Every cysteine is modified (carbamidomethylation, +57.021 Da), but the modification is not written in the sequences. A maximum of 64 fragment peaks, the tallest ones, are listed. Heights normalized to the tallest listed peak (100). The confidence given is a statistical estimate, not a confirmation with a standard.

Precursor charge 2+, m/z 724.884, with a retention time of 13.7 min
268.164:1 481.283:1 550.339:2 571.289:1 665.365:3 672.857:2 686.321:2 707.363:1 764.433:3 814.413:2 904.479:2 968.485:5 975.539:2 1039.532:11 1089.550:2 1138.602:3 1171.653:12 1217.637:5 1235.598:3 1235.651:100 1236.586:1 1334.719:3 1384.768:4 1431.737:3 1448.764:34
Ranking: {"NVPVAGM(+15.99)VDKFQK": "99%"}
PTMs: oxidation on M7; Calculated mass: 1447.7493 Da; Share of listed intensity explained: 88%; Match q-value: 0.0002; Precursor neutral mass: 1447.753 Da
Assigned peaks:
- 481.283: b5
- 550.339: y4
- 665.365: y5
- 764.433: y6
- 968.485: y8
- 1039.532: y9
- 1138.602: y10
- 1171.653: y11-CH4SO
- 1217.637: y11-H2O
- 1235.651: y11
- 1334.719: y12
- 1448.764: precursor

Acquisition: Proteins were cut into peptides with trypsin. Run on timsTOF Pro.